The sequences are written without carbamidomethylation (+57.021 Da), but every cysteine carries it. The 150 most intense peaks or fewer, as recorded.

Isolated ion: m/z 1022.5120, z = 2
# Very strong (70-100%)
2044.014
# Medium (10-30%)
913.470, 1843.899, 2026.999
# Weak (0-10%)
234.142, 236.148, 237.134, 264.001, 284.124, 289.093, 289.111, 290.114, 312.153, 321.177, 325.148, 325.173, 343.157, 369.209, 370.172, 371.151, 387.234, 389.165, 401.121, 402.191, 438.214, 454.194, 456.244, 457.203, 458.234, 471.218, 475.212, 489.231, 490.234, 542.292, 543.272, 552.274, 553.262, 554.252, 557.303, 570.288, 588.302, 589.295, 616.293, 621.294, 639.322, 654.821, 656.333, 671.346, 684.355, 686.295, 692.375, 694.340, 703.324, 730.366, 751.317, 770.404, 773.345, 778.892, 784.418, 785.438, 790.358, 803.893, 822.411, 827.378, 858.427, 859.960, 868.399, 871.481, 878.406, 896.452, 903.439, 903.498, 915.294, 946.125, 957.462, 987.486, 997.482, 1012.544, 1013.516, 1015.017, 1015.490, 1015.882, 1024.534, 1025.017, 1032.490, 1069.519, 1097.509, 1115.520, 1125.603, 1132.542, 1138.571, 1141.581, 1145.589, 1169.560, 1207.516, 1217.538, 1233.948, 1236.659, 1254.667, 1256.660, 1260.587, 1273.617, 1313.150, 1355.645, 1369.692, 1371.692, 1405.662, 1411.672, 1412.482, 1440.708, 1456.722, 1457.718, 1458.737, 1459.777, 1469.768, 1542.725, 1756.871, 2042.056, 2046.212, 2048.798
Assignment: SISNSVSDLEVELNVHSSK [98%]
Modifications: none
Chemical formula: C85H142N24O34
Calculated mass: 2043.0120 Da
Precursor mass error: -1.3 ppm
Explained intensity: 65%
Bonds covered: 15 of 18
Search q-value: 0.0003
Protein: Breast cancer type 1 susceptibility protein homolog (Brca1, P48754)
Location: 580-598
Observed mass: 2043.009 Da
Residues the ladder does not order: S1-I2, N4-S5, S18-K19
Annotated peaks: 2044.014 -> precursor+, 1843.899 -> y17+, 913.470 -> y8+, 458.234 -> y4+, 671.346 -> y6+, 1013.516 -> precursor-H2O++, 570.288 -> b6-H2O+, 1012.544 -> y9+, 790.358 -> b8+, 1456.722 -> y13+, 1141.581 -> y10+, 1254.667 -> y11+, 903.439 -> b9+, 489.231 -> b5+, 1756.871 -> y16+, 321.177 -> y3+, 456.244 -> int. VELN, 389.165 -> int. SVSD, 1032.490 -> b10+, 471.218 -> b5-H2O+, 588.302 -> b6+, 1369.692 -> y12+, 557.303 -> y5+, 896.452 -> y8-NH3+, 234.142 -> y2+, 289.111 -> int. SNS, 1457.718 -> y13+ isotope, 1236.659 -> y11-H2O+, 1260.587 -> b12+

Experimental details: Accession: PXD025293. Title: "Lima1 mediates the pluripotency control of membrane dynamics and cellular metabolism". Material from Mus musculus was analysed. The sample: treatment: proximity-dependent biotinylation of Lima1 interactors; extract: anti-biotin antibody enrichment of biotinylated peptides. Cleavage enzyme: trypsin. The instrument was timsTOF Pro. The peak lists were processed by MaxQuant, which moves fragments of known charge to their 1+ m/z.